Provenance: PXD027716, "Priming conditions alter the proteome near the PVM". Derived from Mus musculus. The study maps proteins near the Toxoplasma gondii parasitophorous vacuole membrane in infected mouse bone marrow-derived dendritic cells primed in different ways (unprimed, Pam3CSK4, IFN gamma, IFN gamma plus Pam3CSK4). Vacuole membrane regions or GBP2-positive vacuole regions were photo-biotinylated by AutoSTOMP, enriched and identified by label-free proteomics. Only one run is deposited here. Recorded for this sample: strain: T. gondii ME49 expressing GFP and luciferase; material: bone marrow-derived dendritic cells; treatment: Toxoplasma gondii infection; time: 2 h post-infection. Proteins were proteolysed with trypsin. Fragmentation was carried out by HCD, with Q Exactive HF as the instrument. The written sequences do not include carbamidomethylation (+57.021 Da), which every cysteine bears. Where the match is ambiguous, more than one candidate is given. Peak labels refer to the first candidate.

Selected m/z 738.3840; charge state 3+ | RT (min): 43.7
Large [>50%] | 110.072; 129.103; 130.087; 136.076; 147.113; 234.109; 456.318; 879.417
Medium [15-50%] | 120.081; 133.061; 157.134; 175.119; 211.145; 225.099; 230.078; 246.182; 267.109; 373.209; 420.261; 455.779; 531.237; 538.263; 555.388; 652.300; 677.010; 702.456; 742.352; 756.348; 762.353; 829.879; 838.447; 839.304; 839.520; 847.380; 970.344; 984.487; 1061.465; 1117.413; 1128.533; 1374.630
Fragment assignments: y1 +K at 147.11, y2 +V at 246.18, y4 +PL at 456.32, y5 +V at 555.39, y6 +F at 702.46, y7 +H at 839.52, y7^2 at 420.26, y8^2 +A at 455.78, y15^2 at 838.45, y18^3 +SHE at 677.01, b5 at 538.26, b7 +HS at 762.35, b10 +PSD at 1061.47, b10^2 at 531.24, b12^2 +LE at 652.30, b13 +A at 1374.63, b14^2 +H at 756.35, b15^2 +F at 829.88, b16^2 +V at 879.42, b18^2 +PL at 984.49, y1-H2O at 129.10, y1-NH3 at 130.09, a2 at 157.13, internal PL at 211.15, internal SH at 225.10, internal HE at 267.11, immonium H at 110.07, immonium F at 120.08
Rank 1: AISHEHSPSDLEAHFVPLVK
P(correct): 0.99
Elemental formula: C100H153N27O30; Precursor error: +1.1 ppm; Cleavages seen: 11 of 19; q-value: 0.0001; From protein: Serine/threonine-protein phosphatase 2A 65 kDa regulatory subunit A alpha isoform (Ppp2r1a, Q76MZ3); Taxon: Mus musculus; Measured neutral mass: 2212.130 Da